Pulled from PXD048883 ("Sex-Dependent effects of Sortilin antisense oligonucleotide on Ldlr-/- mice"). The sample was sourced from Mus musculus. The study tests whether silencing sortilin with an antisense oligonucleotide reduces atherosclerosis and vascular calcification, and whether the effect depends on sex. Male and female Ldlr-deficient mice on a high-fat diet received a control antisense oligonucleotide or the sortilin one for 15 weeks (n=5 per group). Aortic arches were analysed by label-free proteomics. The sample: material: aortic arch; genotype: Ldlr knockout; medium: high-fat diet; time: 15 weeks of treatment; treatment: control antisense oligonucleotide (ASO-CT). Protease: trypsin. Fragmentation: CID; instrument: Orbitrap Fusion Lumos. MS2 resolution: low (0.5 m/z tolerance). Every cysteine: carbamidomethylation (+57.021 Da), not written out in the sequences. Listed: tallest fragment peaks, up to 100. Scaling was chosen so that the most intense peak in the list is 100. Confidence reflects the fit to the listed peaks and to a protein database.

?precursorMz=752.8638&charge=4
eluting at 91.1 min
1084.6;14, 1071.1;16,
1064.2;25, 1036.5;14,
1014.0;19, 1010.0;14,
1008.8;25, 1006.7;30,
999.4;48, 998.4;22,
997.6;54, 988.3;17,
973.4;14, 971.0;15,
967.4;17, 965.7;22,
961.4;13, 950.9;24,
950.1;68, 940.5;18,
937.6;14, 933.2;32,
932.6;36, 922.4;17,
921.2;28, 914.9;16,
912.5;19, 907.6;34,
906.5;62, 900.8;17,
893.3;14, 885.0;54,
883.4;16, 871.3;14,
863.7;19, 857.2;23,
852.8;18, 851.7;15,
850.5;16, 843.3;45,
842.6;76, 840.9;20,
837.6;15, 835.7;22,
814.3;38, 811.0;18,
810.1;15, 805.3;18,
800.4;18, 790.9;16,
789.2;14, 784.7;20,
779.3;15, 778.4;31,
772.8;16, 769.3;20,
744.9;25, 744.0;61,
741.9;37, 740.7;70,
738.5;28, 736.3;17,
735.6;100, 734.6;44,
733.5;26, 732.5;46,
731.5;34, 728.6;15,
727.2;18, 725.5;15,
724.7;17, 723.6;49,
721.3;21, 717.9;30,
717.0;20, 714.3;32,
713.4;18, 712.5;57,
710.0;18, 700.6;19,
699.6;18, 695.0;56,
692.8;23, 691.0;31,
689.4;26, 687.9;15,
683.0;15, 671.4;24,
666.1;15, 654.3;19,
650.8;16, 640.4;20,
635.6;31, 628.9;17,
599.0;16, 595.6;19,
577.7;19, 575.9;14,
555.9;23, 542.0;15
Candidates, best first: {"VQLDLAEIDLSQGAAQWYDLMDDRDK": "fairly confident, 90%"}
Modified residues: none | Error: +0.9 ppm | Explained intensity: 16% | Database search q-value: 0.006 | Residues whose order the peaks leave open: V1-A6, G13-K26
What each peak is: y14^2+ 842.6 | y15^2+ 906.5 | y16^2+ 950.1 | y17^2+ 1006.7 | y18^2+ 1064.2 | b6 640.4 | b7 769.3 | b9 997.6 | y13^2+ or y21^3+ 814.3 | b9 isotope 998.4